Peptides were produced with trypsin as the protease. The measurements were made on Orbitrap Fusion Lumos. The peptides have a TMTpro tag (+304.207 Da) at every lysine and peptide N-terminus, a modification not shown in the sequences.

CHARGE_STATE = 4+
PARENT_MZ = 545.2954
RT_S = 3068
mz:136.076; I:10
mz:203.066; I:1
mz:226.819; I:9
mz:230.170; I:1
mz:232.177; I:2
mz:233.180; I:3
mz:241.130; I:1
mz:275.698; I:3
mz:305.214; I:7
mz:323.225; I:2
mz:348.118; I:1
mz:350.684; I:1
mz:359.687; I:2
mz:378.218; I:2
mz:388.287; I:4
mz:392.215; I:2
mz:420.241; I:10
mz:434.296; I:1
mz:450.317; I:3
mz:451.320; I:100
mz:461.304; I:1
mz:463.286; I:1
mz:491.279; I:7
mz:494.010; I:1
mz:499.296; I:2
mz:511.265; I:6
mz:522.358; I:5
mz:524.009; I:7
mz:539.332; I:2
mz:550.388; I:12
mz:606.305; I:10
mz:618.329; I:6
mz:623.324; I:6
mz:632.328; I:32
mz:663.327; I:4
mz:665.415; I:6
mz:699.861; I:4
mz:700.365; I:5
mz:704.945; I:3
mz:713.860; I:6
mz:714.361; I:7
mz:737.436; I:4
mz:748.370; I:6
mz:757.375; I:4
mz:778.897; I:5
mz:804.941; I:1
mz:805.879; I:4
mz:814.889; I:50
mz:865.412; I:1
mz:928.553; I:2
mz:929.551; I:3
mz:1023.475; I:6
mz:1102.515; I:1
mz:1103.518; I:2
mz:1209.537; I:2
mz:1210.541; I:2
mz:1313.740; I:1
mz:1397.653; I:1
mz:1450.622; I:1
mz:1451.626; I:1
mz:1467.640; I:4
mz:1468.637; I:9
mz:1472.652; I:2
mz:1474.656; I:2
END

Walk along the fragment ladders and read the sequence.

The precursor ion at m/z 545.2954 carries charge 4+, so its neutral mass is 2177.152 Da.

y ladder, starting at 19.018 for water plus a proton, read from the C-terminus:
y1 451.320: +432.302 = K(+304.21)
y2 550.388: +99.068 = V
y3 665.415: +115.027 = D
y(n) 1313.740: +648.325 = an open gap
Mass difference, last y ion to MH+: 864.42 = an open gap

b ions in order from the N-terminus, measured from a proton (1.007):
b1 420.241: +419.234 = D with the terminal +304.21
b2 491.279: +71.038 = A
b3 606.305: +115.026 = D
b4 663.327: +57.022 = G

Given the precursor mass, the b ion at 663.327 and the y ion at 1313.740 break bonds that are 202.10 apart: possibly T + T

Together the steps give DADG[202.10 Da][648.325 Da]DVK, with each open stretch written as its mass.

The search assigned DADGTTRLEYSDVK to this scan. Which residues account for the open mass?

202.10 = TT (calculated 202.095)
648.325 = RLEYS (calculated 648.323)
Whole peptide: calculated 2177.146 Da, measured 2177.152.

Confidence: 99%
Peak identities: 136.076 immonium Y, 203.066 int. SD, 275.698 y2^2, 305.214 intact tag, 420.241 b1, 434.296 y1-NH3, 451.320 y1, 463.286 a2, 491.279 b2, 511.265 b7^2, 550.388 y2, 606.305 b3, 623.324 b9-H2O^2, 632.328 b9^2, 663.327 b4, 665.415 y3, 713.860 b10^2, 714.361 b10^2 13C, 748.370 b11-H2O^2, 757.375 b11^2, 805.879 b12-H2O^2, 814.889 b12^2, 1313.740 y8